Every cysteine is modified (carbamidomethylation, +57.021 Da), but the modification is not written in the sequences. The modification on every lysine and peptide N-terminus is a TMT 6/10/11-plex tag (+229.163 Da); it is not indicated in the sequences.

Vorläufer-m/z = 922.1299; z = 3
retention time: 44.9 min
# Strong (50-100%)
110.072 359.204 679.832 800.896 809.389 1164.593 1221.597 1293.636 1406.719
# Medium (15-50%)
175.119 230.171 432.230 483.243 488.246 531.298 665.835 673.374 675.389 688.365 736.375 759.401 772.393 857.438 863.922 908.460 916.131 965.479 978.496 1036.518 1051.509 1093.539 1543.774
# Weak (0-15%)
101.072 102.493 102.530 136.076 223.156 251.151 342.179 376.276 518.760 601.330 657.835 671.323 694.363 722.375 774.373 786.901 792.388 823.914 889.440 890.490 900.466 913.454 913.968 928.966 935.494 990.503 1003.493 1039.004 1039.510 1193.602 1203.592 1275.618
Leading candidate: SDVYDVGAGQHLELEYASLEPSR
Confidence: near certain
Close rivals: none in contention
PTMs: only the fixed ones | Intensity explained: 83% | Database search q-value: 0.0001 | From protein: Vacuolar protein sorting 13 homolog C (Vps13c, A0A8I5ZMR7) | Location: 2423-2445 | Species: Rattus norvegicus | Measured neutral mass: 2763.368 Da | Order taken from the database: S1-D2, E15-Y16, P21-S22
Marked peaks:
imm H	110.072
b11²⁺	679.832
b5	809.389
y11	1293.636
b13²⁺	800.896
b10	1221.597
y3	359.204
y10	1164.593
y12	1406.719
y9	1051.509
b12²⁺	736.375
b6	908.460
y7	759.401
y13²⁺	772.393
y6	688.365
b14²⁺	857.438
b2	432.230
b8	1036.518
b7	965.479
y1	175.119
b9	1093.539
y18²⁺	978.496
p-H2O³⁺	916.131
tag ion	230.171
b3	531.298
y13	1543.774
y4	488.246
y3-NH3	342.179
internal HL	251.151
b16²⁺	1003.493
b4	694.363
b17²⁺ iso1	1039.510
b20²⁺	1203.592
y11-H2O	1275.618
b15-NH3²⁺	913.454
b13-NH3²⁺	792.388
y5	601.330
imm Q	101.072
a10	1193.602
b17²⁺	1039.004
internal HL-CO	223.156
y17²⁺	928.966
imm Y	136.076

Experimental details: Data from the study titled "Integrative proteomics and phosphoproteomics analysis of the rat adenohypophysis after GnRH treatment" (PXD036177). Sample: Rattus norvegicus. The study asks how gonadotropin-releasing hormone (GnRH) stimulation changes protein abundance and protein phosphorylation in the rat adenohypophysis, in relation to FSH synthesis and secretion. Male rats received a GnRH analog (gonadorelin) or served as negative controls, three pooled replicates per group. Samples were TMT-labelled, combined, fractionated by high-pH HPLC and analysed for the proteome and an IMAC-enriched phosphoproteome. Enzyme used for proteolysis: trypsin. Recorded with HCD fragmentation (instrument: Q Exactive HF).